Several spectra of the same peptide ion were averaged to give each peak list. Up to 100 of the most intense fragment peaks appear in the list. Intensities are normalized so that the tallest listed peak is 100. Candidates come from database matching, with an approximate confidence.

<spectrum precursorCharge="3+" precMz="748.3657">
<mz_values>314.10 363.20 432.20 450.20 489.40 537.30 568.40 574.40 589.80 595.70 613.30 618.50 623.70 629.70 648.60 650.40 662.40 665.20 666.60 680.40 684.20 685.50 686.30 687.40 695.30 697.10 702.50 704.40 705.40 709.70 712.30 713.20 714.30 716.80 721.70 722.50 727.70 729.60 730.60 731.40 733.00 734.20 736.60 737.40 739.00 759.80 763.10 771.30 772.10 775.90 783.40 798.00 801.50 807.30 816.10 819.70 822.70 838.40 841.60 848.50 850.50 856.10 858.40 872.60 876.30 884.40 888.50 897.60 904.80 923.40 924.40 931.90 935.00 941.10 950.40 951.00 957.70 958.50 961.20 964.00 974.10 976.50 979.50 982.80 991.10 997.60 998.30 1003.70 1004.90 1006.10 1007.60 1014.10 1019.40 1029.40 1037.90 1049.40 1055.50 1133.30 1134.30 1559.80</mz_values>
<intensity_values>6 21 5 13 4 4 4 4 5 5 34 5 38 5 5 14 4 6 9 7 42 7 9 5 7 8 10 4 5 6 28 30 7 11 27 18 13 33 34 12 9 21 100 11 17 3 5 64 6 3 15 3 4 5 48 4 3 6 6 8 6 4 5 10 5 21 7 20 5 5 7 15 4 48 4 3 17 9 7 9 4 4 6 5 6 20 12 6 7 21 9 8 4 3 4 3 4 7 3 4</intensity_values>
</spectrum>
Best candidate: AQNTDQVDFNILTVAYSSEK (confident)
Theoretical neutral mass: 2242.0754 Da | Share of listed intensity explained: 39% | Bonds covered: 10 of 19 | Order not fixed by the main ion series: A1-N3, T4-D8, N10-I11, S18-K20
Labelled peaks:
* 363.20 = y3 +SEK
* 450.20 = y4 +S
* 613.30 = y5 +Y
* 684.20 = y6 +A
* 783.40 = y7 +V
* 884.40 = y8 +T
* 997.60 = y9 +L
* 686.30 = y12++ +FNI
* 314.10 = b3 +AQN
* 1019.40 = b9
* 623.70 = b11++ +NI
* 680.40 = b12++ +L
* 730.60 = b13++ +T
* 1559.80 = b14 +V
* 816.10 = b15++ +A
* 897.60 = b16++ +Y
* 941.10 = b17++ +S
* 432.20 = y4-H2O
* 979.50 = y9-H2O
* 771.30 = b14-H2O++
* 931.90 = b17-H2O++

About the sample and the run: The material is from Schizosaccharomyces pombe. Fragmentation method: CID. MS2 resolution: low (0.5 m/z tolerance).